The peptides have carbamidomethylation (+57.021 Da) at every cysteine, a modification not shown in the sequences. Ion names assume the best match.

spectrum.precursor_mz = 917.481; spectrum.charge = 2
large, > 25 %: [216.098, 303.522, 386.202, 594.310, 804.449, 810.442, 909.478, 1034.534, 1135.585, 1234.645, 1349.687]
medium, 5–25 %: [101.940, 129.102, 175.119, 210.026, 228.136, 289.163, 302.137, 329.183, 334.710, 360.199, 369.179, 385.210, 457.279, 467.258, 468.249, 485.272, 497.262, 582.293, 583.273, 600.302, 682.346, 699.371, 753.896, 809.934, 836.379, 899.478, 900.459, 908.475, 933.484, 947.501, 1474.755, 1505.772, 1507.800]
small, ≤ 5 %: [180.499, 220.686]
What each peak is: y1 (175.12), y2 (289.16), y3 (360.20), y4 (497.26), y5 (594.31), y7 (804.45), y8 (933.48), y9 (1034.53), y10 (1135.59), y11 (1234.65), y12 (1349.69), y14 (1505.77), y15²⁺ (809.93), b2 (216.10), b3 (329.18), b4 (386.20), b5 (485.27), b6 (600.30), b7 (699.37), b14 (1474.76), b4-NH3 (369.18), b5-H2O (467.26), b5-NH3 (468.25), b6-H2O (582.29), b6-NH3 (583.27), b7-NH3 (682.35), a5 (457.28), prec-H2O²⁺ (908.48), NL internal (228.14), LGVD internal (385.21)
Interpretation: TNLGVDVTTEPLPHANR
Reliability: very high, 99%
Mods: none
Formula: C78H128N24O27
Monoisotopic mass: 1832.9381 Da
Share of listed intensity explained: 80%
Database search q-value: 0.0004
Precursor neutral mass: 1832.947 Da
Residues the ladder does not order: T1-N2, P11-L12

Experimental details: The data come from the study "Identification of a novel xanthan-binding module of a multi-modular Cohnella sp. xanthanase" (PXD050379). The sample was prepared from Cohnella sp. Experimental condition: strain: 56 VKM B-36720; genome: JAZDQE000000000; material: culture supernatant (secretome); extract: in-gel tryptic digest. The sample was digested using trypsin. Fragmentation: HCD; instrument: Q Exactive HF.